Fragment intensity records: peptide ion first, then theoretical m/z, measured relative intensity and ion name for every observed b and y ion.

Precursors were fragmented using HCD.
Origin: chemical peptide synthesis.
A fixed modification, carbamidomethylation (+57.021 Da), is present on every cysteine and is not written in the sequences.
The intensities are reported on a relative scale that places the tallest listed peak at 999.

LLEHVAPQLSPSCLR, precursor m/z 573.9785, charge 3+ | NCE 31
175.119 123 y1
227.175 47 b2
288.203 29 y2
316.663 402 y5^2
332.195 54 b6^2
356.218 9 b3
360.179 97 y6^2
380.721 91 b7^2
416.721 17 y7^2
444.751 183 b8^2
448.234 97 y3
480.750 3 y8^2
493.277 130 b4
501.293 117 b9^2
529.277 62 y9^2
535.266 227 y4
544.809 13 b10^2
592.345 195 b5
632.318 999 y5
636.851 15 b12^2
663.382 461 b6
719.350 536 y6
760.435 59 b7
832.435 256 y7
888.494 469 b8
1001.578 47 b9
1057.546 27 y9

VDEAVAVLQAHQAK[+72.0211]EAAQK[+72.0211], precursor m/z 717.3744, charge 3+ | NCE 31
110.071 148 y1^2
215.103 999 b2
344.145 494 b3
415.182 700 b4
514.251 131 b5
577.794 128 y9^2
585.288 194 b6
613.312 148 y10^2
618.309 179 y5
631.330 15 b12^2
677.341 148 y11^2
684.356 42 b7
733.884 450 y12^2
783.418 357 y13^2
818.425 156 y6
818.936 895 y14^2
868.471 448 y15^2
889.463 155 y7
903.989 240 y16^2
925.499 24 b9
966.495 5 b18^2
968.510 173 y17^2
1017.521 194 y8
1026.024 152 y18^2
1154.580 300 y9
1225.617 233 y10
1353.676 101 y11
1466.760 77 y12
1565.828 14 y13
1636.865 3 y14
1661.849 5 b15

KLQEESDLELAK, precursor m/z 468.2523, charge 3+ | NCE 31
147.113 999 y1
166.121 17 y3^2
218.150 236 y2
242.186 56 b2
287.184 17 y5^2
314.669 18 b5^2
331.234 182 y3
370.245 119 b3
460.277 180 y4
499.287 145 b4
573.361 234 y5
581.285 31 y10^2
628.330 138 b5
688.388 389 y6
715.362 36 b6
775.420 74 y7
830.389 80 b7
904.462 27 y8

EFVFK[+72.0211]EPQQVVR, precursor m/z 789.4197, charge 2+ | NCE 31
175.119 231 y1
274.187 133 y2
277.118 541 b2
363.716 12 y6^2
373.256 61 y3
376.187 163 b3
428.238 31 y7^2
501.314 45 y4
523.255 35 b4
528.296 45 y8^2
539.266 22 b8^2
601.830 41 y9^2
603.295 10 b9^2
629.373 20 y5
723.371 30 b5
724.898 3 y11^2
726.426 999 y6
852.414 6 b6
855.468 556 y7
1055.584 297 y8
1077.525 2 b8
1202.653 310 y9
1301.721 49 y10
1304.652 4 b10
1403.721 2 b11
1448.790 4 y11

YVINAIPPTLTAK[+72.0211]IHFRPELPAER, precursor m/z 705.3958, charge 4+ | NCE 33
175.119 171 y1
263.139 266 b2
545.970 27 y13^3
561.303 97 b5
585.336 35 y5
626.333 47 y10^2
683.381 211 y17^3
715.732 999 y18^3
782.933 76 y12^2
818.452 97 y13^2
868.976 252 y14^2
925.518 121 y15^2
926.522 68 b16^2
967.532 137 y8
976.042 193 y16^2
1024.568 277 y17^2
1073.094 533 y18^2
1183.672 253 b11

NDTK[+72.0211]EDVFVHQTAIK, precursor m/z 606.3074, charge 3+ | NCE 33
147.113 999 y1
230.077 695 b2
260.197 252 y2
266.124 103 b4^2
331.234 101 y3
349.203 253 y6^2
398.737 184 y7^2
432.282 270 y4
472.272 204 y8^2
521.806 373 y9^2
560.340 261 y5
579.319 279 y10^2
643.841 731 y11^2
697.399 953 y6
743.899 605 y12^2
796.468 630 y7
943.536 762 y8
1042.604 156 y9
1157.631 267 y10
1286.674 246 y11

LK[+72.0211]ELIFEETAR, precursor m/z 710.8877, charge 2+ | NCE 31
175.119 252 y1
246.156 90 y2
314.207 603 b2
347.204 60 y3
408.747 10 b6^2
443.250 592 b3
476.246 83 y4
554.288 4 y9^2
556.334 187 b4
605.289 185 y5
654.346 56 y10^2
752.357 592 y6
865.441 501 y7
945.529 5 b7
978.525 999 y8
1074.572 8 b8
1107.568 853 y9
1307.684 21 y10

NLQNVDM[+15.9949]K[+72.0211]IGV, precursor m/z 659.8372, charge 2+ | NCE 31
118.086 222 y1
175.108 999 y2
228.134 326 b2
288.192 161 y3
356.193 269 b3
470.236 197 b4
482.244 10 y8^2
488.308 92 y4
546.274 79 y9^2
569.304 403 b5
635.343 21 y5
684.331 80 b6
750.370 45 y6
831.367 267 b7
963.482 27 y8
1031.483 162 b8
1091.540 1 y9
1144.567 27 b9